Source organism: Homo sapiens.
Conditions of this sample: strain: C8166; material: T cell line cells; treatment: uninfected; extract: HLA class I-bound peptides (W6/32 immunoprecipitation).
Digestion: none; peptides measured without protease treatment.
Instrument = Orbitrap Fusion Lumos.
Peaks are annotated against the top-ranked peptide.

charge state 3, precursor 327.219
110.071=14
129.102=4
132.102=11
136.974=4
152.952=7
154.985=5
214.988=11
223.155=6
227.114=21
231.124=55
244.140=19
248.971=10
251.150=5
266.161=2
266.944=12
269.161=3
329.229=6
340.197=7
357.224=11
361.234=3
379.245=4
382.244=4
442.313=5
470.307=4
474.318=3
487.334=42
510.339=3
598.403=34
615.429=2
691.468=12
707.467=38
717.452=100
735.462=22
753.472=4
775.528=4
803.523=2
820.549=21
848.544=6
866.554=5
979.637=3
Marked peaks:
132.102,y_1
382.244,y_3
510.339,y_4
244.140,b_2
357.224,b_3
470.307,b_4
598.403,b_5
735.462,b_6
848.544,b_7
227.114,b_2-17
340.197,b_3-17
717.452,b_6-18
329.229,a_3
442.313,a_4
707.467,a_6
820.549,a_7
979.637,p
223.155,int(HI-28)
251.150,int(HI)
266.161,int(KH)
379.245,int(LKH)
110.071,immonium H
Match: SRILKHIL (0.99)
Mods: none | Formula: C45H82N14O10 | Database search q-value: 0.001 | Species: Homo sapiens | Neutral mass: 978.635 Da